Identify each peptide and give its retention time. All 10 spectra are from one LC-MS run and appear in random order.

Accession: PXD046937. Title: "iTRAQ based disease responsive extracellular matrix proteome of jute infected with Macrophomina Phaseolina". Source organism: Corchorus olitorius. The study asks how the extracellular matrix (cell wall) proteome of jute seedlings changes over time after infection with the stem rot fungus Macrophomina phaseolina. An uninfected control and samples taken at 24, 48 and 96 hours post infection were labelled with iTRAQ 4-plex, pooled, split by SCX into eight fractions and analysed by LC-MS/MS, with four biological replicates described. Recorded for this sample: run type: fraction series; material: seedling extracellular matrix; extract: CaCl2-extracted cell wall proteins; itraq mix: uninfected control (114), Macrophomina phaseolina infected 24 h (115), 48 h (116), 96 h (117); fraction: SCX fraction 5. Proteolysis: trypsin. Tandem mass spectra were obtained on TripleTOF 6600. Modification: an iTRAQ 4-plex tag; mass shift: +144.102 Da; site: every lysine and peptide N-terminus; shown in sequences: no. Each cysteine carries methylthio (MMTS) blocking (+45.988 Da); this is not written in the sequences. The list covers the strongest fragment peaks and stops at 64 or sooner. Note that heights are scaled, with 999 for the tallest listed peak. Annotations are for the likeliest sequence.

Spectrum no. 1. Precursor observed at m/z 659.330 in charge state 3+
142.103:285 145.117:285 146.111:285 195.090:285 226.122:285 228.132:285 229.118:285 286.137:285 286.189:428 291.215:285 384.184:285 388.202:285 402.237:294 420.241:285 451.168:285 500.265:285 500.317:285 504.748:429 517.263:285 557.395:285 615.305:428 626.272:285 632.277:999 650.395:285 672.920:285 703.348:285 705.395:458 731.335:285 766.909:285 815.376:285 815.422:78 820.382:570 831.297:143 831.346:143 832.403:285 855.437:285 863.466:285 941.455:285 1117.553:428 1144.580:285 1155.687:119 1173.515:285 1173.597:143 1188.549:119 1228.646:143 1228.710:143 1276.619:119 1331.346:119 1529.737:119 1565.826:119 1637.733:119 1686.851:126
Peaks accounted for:
| m/z | ion |
|---|---|
| 291.215 | y1 +K |
| 146.111 | y1^2 |
| 420.241 | y2 +E |
| 705.395 | y5 +GLD |
| 1144.580 | y9 |
| 388.202 | b2 +NE |
| 632.277 | b4 +ED |
| 731.335 | b5 +V |
| 832.403 | b6 +T |
| 402.237 | y2-H2O |
| 517.263 | y3-H2O |
| 1228.646 | y10-NH3 |
| 815.376 | b6-NH3 |
| 703.348 | a5 |
| 286.137 | internal LDG |
Peptide call: NEEDVTPNLDGLDEK (99%)
Elution time: 16.0 minutes

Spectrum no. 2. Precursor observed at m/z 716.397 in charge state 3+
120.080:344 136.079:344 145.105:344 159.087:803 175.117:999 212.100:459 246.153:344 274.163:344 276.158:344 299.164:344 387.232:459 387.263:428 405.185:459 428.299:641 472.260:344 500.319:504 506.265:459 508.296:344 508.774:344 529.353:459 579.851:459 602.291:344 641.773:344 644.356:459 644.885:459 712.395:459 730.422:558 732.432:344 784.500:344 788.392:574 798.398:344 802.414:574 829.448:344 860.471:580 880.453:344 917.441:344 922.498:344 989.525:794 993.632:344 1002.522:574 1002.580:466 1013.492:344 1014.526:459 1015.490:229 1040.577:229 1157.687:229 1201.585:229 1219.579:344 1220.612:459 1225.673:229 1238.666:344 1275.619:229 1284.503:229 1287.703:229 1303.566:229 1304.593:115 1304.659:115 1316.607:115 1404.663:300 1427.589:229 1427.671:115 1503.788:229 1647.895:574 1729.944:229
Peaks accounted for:
| m/z | ion |
|---|---|
| 175.117 | y1 +R |
| 276.158 | y2 +T |
| 506.265 | y4 +TE |
| 860.471 | y7 +LLQ |
| 989.525 | y8 +E |
| 1219.579 | y10 +DD |
| 1647.895 | y13 +VGK |
| 274.163 | b1 +E |
| 387.232 | b2 +L |
| 500.319 | b3 +L |
| 579.851 | b8^2 |
| 1287.703 | b9 +E |
| 644.356 | b9^2 |
| 1201.585 | y10-H2O |
| 246.153 | a1 |
Peptide call: ELLVGKDDELLQTETR (99%)
Elution time: 20.8 minutes

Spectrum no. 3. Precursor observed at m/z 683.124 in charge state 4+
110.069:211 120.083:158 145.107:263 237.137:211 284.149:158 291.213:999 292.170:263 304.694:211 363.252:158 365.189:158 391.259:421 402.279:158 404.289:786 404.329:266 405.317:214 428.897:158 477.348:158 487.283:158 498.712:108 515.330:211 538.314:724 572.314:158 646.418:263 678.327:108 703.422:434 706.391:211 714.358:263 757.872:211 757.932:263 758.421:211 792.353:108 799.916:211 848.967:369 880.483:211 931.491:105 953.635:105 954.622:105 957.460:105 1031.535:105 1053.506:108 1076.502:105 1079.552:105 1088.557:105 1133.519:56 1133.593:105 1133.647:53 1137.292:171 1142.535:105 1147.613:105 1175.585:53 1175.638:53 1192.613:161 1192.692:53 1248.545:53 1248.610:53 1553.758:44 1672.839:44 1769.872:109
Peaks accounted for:
| m/z | ion |
|---|---|
| 291.213 | y1 +K |
| 404.289 | y2 +I |
| 646.418 | y4 +NQ |
| 703.422 | y5 +G |
| 292.170 | b1 +F |
| 391.259 | b2 +V |
| 538.314 | b3 +F |
| 706.391 | b5 +PA |
| 1079.552 | b8 +MQN |
| 1192.613 | b9 +I |
| 757.872 | b12^2 +HNA |
| 957.460 | b17^2 |
| 515.330 | y3-NH3 |
| 1175.585 | b9-NH3 |
| 848.967 | b14-H2O^2 |
| 363.252 | a2 |
| 365.189 | internal NIH |
| 110.069 | immonium H |
| 120.083 | immonium F |
| 145.107 | whole tag |
Peptide call: FVFPAMQNIHNAVTAAGLGNQIK (99%)
Elution time: 44.0 minutes

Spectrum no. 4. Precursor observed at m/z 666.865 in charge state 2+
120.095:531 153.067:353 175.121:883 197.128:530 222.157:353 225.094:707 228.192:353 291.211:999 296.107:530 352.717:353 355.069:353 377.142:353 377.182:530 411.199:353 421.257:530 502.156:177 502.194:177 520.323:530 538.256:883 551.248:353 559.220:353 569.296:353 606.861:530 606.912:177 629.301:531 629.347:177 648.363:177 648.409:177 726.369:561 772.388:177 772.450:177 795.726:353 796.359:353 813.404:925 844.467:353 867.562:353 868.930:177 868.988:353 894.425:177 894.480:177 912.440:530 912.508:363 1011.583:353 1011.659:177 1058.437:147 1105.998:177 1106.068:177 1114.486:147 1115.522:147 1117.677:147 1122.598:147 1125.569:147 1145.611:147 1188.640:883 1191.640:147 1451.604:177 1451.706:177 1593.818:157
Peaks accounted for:
| m/z | ion |
|---|---|
| 175.121 | y1 +R |
| 629.347 | y5 |
| 726.369 | y6 +P |
| 813.404 | y7 +S |
| 912.508 | y8 +V |
| 421.257 | b2 +YL |
| 520.323 | b3 +V |
| 796.359 | y7-NH3 |
| 894.480 | y8-H2O |
Peptide call: YLVSPPEIDR (99%)
Elution time: 17.6 minutes

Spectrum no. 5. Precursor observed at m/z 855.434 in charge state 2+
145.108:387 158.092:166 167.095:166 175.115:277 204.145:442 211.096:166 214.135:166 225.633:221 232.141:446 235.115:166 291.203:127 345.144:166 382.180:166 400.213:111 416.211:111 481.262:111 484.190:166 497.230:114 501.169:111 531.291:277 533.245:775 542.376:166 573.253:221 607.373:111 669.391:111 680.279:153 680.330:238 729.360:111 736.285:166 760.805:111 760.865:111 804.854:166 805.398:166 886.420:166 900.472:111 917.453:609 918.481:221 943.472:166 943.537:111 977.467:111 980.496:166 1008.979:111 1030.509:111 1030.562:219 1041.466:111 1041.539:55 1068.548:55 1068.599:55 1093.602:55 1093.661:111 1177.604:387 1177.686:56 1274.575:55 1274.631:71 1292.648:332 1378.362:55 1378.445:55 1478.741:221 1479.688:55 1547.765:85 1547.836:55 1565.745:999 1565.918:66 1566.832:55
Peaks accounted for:
| m/z | ion |
|---|---|
| 175.115 | y1 +R |
| 531.291 | y4 +QVE |
| 917.453 | y8 |
| 1030.562 | y9 +L |
| 1177.604 | y10 +F |
| 1292.648 | y11 +D |
| 1478.741 | y12 +W |
| 232.141 | b1 +S |
| 533.245 | b3 +WD |
| 680.330 | b4 +F |
| 158.092 | y1-NH3 |
| 729.360 | y6-H2O |
| 900.472 | y8-NH3 |
| 1274.631 | y11-H2O |
| 400.213 | b2-H2O |
| 204.145 | a1 |
| 345.144 | internal SEQ |
| 145.108 | whole tag |
Peptide call: SWDFLGLSEQVER (99%)
Elution time: 34.5 minutes

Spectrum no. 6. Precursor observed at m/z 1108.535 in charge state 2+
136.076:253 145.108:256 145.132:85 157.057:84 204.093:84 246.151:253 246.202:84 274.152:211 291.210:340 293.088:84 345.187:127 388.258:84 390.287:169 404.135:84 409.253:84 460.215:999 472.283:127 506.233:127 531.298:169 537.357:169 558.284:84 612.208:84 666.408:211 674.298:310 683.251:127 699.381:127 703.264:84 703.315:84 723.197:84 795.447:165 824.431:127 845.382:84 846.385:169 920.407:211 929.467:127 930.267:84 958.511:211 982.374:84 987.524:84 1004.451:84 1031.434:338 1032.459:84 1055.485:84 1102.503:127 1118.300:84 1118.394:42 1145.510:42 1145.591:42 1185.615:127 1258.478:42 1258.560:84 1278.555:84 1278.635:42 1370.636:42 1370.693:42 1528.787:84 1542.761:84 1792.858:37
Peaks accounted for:
| m/z | ion |
|---|---|
| 291.210 | y1 +K |
| 390.287 | y2 +V |
| 537.357 | y3 +F |
| 666.408 | y4 +E |
| 795.447 | y5 +E |
| 958.511 | y6 +Y |
| 1185.615 | y8 +IN |
| 1370.693 | y10 +GQ |
| 1542.761 | y12 +GD |
| 274.152 | b1 +E |
| 345.187 | b2 +A |
| 460.215 | b3 +D |
| 674.298 | b5 +VD |
| 846.385 | b7 +GD |
| 1031.434 | b9 +GQ |
| 1258.560 | b11 +IN |
| 1055.485 | y7-NH3 |
| 246.151 | a1 |
| 136.076 | immonium Y |
| 145.108 | whole tag |
Peptide call: EADVDGDGQINYEEFVK (99%)
Elution time: 23.3 minutes

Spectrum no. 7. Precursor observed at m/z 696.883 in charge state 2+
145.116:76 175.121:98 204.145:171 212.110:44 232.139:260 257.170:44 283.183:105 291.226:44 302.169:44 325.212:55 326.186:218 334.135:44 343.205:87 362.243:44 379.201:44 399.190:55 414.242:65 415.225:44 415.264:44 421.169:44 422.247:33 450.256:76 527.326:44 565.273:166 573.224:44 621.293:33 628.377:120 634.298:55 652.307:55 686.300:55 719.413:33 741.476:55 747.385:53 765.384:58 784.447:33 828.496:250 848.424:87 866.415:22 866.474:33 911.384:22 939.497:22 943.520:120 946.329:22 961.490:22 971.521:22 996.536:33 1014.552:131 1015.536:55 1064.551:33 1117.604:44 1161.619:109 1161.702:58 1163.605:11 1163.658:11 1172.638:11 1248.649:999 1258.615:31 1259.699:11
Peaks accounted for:
| m/z | ion |
|---|---|
| 175.121 | y1 +R |
| 343.205 | y3 +PA |
| 414.242 | y4 +A |
| 527.326 | y5 +I |
| 628.377 | y6 +T |
| 741.476 | y7 +L |
| 828.496 | y8 +S |
| 943.520 | y9 +D |
| 1014.552 | y10 +A |
| 1161.619 | y11 +F |
| 232.139 | b1 +S |
| 379.201 | b2 +F |
| 450.256 | b3 +A |
| 565.273 | b4 +D |
| 652.307 | b5 +S |
| 765.384 | b6 +L |
| 866.415 | b7 +T |
| 326.186 | y3-NH3 |
| 996.536 | y10-H2O |
| 634.298 | b5-H2O |
| 747.385 | b6-H2O |
| 848.424 | b7-H2O |
| 961.490 | b8-H2O |
| 204.145 | a1 |
| 422.247 | a3 |
| 302.169 | internal SLT |
| 334.135 | internal FAD |
| 421.169 | internal FADS |
Peptide call: SFADSLTIAPAR (99%)
Elution time: 18.9 minutes

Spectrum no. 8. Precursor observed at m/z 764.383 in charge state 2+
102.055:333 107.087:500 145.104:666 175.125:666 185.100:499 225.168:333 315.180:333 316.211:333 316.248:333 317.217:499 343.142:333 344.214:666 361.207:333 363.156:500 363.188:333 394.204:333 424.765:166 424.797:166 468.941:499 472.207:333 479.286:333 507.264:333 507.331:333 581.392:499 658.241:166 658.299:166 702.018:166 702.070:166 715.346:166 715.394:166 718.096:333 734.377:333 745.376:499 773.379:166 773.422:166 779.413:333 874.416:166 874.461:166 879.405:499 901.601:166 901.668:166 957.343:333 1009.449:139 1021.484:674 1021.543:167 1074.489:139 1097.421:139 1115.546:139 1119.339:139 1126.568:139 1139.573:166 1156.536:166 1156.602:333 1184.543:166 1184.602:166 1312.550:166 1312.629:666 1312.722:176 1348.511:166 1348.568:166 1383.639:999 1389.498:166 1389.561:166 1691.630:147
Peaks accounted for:
| m/z | ion |
|---|---|
| 745.376 | y6 |
| 874.416 | y7 +E |
| 1021.484 | y8 +F |
| 1184.543 | y9 +Y |
| 1312.629 | y11 +GA |
| 507.264 | b4 |
| 879.405 | b7-H2O |
| 316.211 | a3 |
| 472.207 | internal ENVE |
| 102.055 | immonium E |
| 145.104 | whole tag |
Peptide call: AGAYFENVEVER (99%)
Elution time: 16.4 minutes

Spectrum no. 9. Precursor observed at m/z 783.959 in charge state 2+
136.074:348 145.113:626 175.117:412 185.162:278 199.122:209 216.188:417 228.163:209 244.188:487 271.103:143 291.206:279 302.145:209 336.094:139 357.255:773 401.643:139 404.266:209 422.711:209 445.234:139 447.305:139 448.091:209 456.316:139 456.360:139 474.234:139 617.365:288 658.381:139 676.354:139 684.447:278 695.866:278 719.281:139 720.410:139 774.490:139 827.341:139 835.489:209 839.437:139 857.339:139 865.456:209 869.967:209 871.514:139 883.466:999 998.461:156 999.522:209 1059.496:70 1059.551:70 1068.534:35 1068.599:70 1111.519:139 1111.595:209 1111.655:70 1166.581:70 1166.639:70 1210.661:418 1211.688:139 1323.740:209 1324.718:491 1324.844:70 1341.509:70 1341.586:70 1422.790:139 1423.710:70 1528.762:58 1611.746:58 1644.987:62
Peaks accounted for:
| m/z | ion |
|---|---|
| 175.117 | y1 +R |
| 720.410 | y6 |
| 883.466 | y7 +Y |
| 998.461 | y8 +D |
| 1111.595 | y9 +I |
| 1210.661 | y10 +V |
| 1323.740 | y11 +L |
| 357.255 | b2 +VL |
| 456.316 | b3 +V |
| 684.447 | b5 +ID |
| 865.456 | y7-H2O |
| 216.188 | a1 |
| 136.074 | immonium Y |
| 145.113 | whole tag |
Peptide call: VLVIDYTPTFVR (99%)
Elution time: 32.1 minutes

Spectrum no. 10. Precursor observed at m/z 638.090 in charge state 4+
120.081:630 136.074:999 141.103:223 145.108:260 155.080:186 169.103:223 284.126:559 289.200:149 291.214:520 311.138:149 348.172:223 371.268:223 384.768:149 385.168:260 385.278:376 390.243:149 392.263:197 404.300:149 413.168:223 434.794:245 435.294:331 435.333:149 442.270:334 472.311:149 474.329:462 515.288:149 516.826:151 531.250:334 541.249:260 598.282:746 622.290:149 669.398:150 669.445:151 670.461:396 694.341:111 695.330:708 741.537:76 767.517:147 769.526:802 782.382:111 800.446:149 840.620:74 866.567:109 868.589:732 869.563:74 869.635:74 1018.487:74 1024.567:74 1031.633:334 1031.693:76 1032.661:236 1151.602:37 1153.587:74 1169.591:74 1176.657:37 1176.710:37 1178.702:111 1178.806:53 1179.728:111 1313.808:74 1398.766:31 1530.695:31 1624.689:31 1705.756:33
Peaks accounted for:
| m/z | ion |
|---|---|
| 291.214 | y1 +K |
| 392.263 | y2 +T |
| 541.249 | y3 +C |
| 598.282 | y4 +G |
| 695.330 | y5 +P |
| 348.172 | y5^2 |
| 474.329 | b2 +GK |
| 670.461 | b4 +PV |
| 769.526 | b5 +V |
| 868.589 | b6 +V |
| 434.794 | b6^2 |
| 1031.633 | b7 +Y |
| 1178.702 | b8 +F |
| 155.080 | internal PG |
| 284.126 | internal PAD |
| 311.138 | internal YF |
| 385.168 | internal ETPG |
| 413.168 | internal PADE |
| 120.081 | immonium F |
| 136.074 | immonium Y |
| 145.108 | whole tag |
Peptide call: GKPVVVYFYPADETPGCTK (99%)
Elution time: 28.1 minutes